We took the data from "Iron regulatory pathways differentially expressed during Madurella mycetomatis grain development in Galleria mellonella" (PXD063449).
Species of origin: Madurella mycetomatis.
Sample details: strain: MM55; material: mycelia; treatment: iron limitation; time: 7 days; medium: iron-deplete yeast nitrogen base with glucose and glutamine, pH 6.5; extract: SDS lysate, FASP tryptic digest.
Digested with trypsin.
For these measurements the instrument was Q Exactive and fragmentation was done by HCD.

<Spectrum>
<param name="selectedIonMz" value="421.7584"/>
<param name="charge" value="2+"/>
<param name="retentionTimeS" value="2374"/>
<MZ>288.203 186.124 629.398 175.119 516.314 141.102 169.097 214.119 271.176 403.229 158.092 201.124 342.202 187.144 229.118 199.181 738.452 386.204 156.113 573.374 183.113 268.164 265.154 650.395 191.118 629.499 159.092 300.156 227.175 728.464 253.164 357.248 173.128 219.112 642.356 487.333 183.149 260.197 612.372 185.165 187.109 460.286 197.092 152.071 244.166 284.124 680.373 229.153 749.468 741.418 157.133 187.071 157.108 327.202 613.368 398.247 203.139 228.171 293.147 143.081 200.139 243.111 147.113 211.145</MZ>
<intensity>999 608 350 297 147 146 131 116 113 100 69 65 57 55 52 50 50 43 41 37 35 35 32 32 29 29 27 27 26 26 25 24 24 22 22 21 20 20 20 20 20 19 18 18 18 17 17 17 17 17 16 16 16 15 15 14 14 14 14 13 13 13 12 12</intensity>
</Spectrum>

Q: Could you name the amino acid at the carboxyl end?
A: Arginine [R].

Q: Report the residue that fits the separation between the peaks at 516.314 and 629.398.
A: The gap is 113.084, which matches leucine or isoleucine (L/I), residue mass 113.084.

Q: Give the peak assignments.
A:
ion	m/z
y1-H2O	157.11
y1-NH3	158.09
y1	175.12
a2	186.12
b2-NH3	197.09
int II-CO	199.18
int ID-CO	201.12
b2	214.12
int II	227.18
int ID	229.12
y2-NH3	271.18
y2	288.20
b3	327.20
int IID	342.20
y3-NH3	386.20
y3	403.23
y4	516.31
y5-NH3	612.37
y5	629.40
y6	728.46

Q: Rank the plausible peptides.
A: NVIIDLR [99%]

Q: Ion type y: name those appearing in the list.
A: y1, y2, y3, y4, y5 and y6.

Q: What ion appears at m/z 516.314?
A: m/z 516.314 corresponds to y4, i.e. the last 4 residues (IDLR), charge 1+.

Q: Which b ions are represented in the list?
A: b2 and b3.